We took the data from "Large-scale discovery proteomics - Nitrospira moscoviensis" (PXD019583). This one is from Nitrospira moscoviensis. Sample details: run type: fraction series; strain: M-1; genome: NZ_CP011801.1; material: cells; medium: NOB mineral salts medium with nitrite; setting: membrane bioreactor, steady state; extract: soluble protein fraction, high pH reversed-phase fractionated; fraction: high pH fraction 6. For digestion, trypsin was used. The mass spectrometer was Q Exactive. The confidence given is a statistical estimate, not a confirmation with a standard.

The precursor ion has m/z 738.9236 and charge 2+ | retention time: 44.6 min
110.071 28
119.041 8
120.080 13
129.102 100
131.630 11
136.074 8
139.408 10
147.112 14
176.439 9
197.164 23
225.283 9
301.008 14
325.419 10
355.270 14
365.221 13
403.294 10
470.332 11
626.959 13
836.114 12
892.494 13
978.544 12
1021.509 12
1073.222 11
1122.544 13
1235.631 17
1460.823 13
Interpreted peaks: 147.112 y1 +K; 365.221 y3 +FA; 892.494 y8; 355.270 b3 +KIL; 129.102 y1-H2O; 120.080 imm F
Potential peptides:
1. KILTEIQTGQFAK (confidence 90%)
PTMs: none
Molecular formula: C67H113N17O20
Calculated monoisotopic mass: 1475.8348 Da
Error: -1.4 ppm
Share of listed intensity explained: 40%
Bonds covered: 4 of 12
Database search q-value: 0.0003
Observed mass: 1475.833 Da
Stretches of unproven order: K1-L3, T4-E5, I6-Q10, F11-A12